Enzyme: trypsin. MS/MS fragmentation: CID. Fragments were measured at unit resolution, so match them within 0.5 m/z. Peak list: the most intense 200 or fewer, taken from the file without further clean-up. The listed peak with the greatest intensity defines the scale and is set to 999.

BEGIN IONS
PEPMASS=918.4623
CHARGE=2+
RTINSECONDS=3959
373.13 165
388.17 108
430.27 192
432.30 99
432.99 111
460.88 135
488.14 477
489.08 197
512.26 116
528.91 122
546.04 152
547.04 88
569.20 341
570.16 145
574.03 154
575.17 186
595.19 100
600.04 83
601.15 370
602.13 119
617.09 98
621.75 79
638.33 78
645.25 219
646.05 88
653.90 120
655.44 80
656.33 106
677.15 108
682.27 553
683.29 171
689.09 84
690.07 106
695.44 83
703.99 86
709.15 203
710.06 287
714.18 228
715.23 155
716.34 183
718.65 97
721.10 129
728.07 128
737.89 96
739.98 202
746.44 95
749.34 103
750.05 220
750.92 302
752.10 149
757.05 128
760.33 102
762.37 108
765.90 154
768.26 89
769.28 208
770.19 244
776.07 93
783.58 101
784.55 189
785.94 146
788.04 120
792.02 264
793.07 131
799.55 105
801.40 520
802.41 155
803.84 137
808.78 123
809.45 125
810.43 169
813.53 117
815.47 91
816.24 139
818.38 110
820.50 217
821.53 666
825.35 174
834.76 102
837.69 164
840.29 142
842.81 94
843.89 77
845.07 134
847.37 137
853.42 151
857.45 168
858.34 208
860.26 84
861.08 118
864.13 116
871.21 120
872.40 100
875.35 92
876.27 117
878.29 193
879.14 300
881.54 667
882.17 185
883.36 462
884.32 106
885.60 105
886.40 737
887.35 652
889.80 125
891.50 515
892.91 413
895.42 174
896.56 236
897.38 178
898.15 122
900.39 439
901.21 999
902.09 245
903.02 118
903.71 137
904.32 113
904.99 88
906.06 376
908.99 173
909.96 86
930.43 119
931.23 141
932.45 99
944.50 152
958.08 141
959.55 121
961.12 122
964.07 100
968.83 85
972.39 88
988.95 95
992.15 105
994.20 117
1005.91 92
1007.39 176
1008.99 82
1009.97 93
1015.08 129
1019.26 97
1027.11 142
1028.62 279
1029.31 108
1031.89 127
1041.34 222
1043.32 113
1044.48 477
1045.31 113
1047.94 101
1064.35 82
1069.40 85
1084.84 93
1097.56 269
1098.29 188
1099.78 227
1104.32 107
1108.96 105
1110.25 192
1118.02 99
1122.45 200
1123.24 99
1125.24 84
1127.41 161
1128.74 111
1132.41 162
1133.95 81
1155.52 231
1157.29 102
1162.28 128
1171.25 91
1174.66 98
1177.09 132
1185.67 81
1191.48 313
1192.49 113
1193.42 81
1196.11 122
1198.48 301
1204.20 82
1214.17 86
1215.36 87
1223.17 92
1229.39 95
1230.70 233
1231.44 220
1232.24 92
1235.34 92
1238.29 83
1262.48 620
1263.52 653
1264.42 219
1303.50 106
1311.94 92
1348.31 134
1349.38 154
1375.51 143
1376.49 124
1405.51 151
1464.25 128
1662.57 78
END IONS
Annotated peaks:
m/z 373.13: y3
m/z 488.14: y4
m/z 489.08: y4 iso1
m/z 601.15: y5
m/z 602.13: y5 iso1
m/z 645.25: b6
m/z 646.05: b6 iso1
m/z 801.40: y7
m/z 802.41: y7 iso1
m/z 883.36: y15^2
m/z 930.43: y8
m/z 1044.48: y9
m/z 1045.31: y9 iso1
m/z 1104.32: b10-18
m/z 1191.48: y10
m/z 1192.49: y10 iso1
m/z 1235.34: b11
m/z 1262.48: y11
m/z 1375.51: y12
m/z 1376.49: y12 iso1
Assignment: APEYLAM(ox)NESLLDVVR
Certainty: firm, 99%
PTMs: oxidation on M7 | Elemental formula: C80H130N20O27S | Calculated monoisotopic mass: 1834.9135 Da | Explained intensity: 14% | Backbone bonds with an ion: 10 of 15 | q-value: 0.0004 | Order not fixed by the main ion series: P2-Y4, S10-L11, V14-R16